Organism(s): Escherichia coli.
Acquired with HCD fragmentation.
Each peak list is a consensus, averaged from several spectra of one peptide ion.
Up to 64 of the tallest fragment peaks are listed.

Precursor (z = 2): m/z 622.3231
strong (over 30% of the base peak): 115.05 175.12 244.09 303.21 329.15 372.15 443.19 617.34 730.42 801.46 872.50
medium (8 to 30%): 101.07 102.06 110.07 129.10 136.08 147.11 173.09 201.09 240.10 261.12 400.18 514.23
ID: [Carbamyl]-AEQAALQADKR
Conf.: 0.99
Other candidates: none
PTMs: carbamylation on the N-terminus; Chemical formula: C50H86N18O19; Calculated monoisotopic mass: 1242.6317 Da; Taxon: Escherichia coli
Annotated peaks:
Imm-Q	101.07
Imm-E	102.06
b1	115.05
y1	175.12
b2	244.09
y2	303.21
internal EQA	329.15
b3	372.15
internal EQAA	400.18
b4	443.19
b5	514.23
y5	617.34
y6	730.42
y7	801.46
y8	872.50